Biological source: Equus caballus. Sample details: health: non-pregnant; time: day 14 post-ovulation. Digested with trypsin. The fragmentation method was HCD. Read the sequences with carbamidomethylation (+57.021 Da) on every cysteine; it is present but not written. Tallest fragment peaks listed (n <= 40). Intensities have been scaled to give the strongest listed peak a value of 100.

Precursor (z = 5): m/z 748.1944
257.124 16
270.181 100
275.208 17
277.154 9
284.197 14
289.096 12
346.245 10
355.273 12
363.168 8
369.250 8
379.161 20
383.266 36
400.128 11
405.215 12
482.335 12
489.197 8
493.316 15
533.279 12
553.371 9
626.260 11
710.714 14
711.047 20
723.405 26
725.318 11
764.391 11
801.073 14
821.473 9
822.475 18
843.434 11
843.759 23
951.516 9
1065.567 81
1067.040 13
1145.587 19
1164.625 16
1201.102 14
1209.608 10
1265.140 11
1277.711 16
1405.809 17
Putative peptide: GLVLVAFSQYLQQCPFEDHVKLVNEVTEFAKK - near certain
Modified residues: only the fixed ones
Theoretical neutral mass: 3735.9335 Da
Intensity explained: 84%
Cleavages seen: 18 of 31
Protein's organism: Equus caballus
Measured neutral mass: 3735.936 Da
Order not fixed by the main ion series: G1-V3, F7-Q12, P15-D18, H19-V20, T27-E28
Fragment matches:
  257.124 int(QQ)
  270.181 b3+
  275.208 y2+
  277.154 int(YL)
  284.197 int(LVA)
  289.096 int(QC)
  346.245 y3+
  355.273 a4+
  363.168 int(FSQ)
  379.161 int(SQY)
  383.266 b4+
  405.215 int(QYL)
  482.335 b5+
  489.197 int(PFED)
  493.316 y4+
  533.279 y9++
  553.371 b6+
  626.260 int(PFEDH)
  710.714 y18+++
  711.047 y18+++ isotope
  723.405 y6+
  821.473 y14++
  822.475 y7+
  951.516 y8+
  1065.567 y9+
  1145.587 y19++
  1164.625 y10+
  1201.102 y20-NH3++
  1209.608 y20++
  1277.711 y11+
  1405.809 y12+